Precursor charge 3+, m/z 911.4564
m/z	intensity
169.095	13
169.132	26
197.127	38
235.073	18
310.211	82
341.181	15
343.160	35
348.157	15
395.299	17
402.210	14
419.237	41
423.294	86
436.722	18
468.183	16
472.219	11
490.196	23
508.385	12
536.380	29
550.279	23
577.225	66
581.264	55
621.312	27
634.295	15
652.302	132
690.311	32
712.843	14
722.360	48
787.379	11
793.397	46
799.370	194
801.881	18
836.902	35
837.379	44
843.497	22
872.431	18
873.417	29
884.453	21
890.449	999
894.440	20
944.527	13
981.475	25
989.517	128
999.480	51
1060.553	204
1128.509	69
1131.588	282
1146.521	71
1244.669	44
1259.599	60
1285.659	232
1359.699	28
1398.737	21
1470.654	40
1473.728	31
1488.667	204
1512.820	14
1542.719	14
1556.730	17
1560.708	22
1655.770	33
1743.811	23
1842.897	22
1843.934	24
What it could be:
1) HSQDLAFLSM(ox)LNDIAAVPATAMPFR | 0.99
Modified residues: oxidation on M10
Elemental formula: C121H190N32O36S2
Monoisotopic mass: 2731.3462 Da
Matched intensity: 80%
Taxon: Homo sapiens
Measured neutral mass: 2731.347 Da
Labelled peaks: {"419.237": "y3", "550.279": "y4", "621.312": "y5", "722.360": "y6", "793.397": "y7", "890.449": "y8", "989.517": "y9", "1060.553": "y10", "1131.588": "y11", "1244.669": "y12", "1359.699": "y13", "1473.728": "y14", "468.183": "b4", "581.264": "b5", "652.302": "b6", "799.370": "b7", "999.480": "b9", "1146.521": "b10", "1259.599": "b11", "1488.667": "b13", "836.902": "b15^2", "1743.811": "b16", "1842.897": "b17", "402.210": "y3-NH3", "873.417": "y8-NH3", "436.722": "y8-H2O^2", "634.295": "b6-H2O", "894.440": "b8-H2O", "981.475": "b9-H2O", "1128.509": "b10-H2O", "1470.654": "b13-H2O", "1655.770": "b15-NH3", "169.095": "int(PA)", "169.132": "int(VP-CO)", "197.127": "int(VP)", "235.073": "int(SM(ox))", "341.181": "int(PATA)", "343.160": "int(LND)", "348.157": "int(LSM(ox))", "472.219": "int(PATAM)", "490.196": "int(M(ox)LND)"}

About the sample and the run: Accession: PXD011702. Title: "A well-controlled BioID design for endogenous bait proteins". The sample was sourced from Homo sapiens. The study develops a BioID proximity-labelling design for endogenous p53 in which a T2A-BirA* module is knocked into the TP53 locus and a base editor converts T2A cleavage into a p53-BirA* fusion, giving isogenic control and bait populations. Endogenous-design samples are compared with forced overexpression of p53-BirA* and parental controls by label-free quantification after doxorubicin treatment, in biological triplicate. Peptides were generated by digestion with trypsin. The instrument was Q Exactive. Peaks come from MaxQuant's processed lists, in which most multiply charged fragments are given as 1+.